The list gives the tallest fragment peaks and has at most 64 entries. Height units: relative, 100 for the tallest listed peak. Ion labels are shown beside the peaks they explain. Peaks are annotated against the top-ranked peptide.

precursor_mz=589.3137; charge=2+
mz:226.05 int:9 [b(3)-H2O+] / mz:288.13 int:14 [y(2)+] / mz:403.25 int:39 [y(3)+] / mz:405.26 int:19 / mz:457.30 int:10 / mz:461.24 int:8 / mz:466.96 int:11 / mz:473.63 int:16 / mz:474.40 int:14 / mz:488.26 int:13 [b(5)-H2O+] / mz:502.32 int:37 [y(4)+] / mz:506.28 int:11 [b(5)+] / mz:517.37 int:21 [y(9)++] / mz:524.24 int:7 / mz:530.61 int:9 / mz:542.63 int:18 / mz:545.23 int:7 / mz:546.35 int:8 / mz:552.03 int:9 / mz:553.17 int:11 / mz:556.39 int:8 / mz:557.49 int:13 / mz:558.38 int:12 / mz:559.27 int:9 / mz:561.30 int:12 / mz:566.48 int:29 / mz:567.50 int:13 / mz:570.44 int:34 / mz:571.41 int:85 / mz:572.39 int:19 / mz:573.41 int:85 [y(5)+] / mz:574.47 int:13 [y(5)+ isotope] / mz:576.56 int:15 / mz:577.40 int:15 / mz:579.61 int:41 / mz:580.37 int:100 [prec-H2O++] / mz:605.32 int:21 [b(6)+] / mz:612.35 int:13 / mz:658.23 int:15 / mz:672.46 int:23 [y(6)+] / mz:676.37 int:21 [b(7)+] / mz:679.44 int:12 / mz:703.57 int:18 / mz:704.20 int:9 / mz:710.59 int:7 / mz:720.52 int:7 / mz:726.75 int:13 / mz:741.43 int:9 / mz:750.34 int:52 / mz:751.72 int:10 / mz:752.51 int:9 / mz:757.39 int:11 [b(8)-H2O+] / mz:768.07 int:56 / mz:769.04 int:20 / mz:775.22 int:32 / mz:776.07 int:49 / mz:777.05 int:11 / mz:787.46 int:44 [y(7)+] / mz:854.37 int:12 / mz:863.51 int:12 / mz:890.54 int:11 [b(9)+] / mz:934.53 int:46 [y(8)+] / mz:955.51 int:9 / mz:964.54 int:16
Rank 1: GSVFDVAVDLR
ID confidence: near certain
Modified residues: none; Intensity explained: 38%; Bond coverage: 8 of 10; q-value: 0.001; Order taken from the database: G1-S2, L10-R11

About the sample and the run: Protease used: trypsin. The instrument in this experiment was LTQ Orbitrap Velos; ions were fragmented by CID. Fragment masses are of low resolution, good to about 0.5 m/z.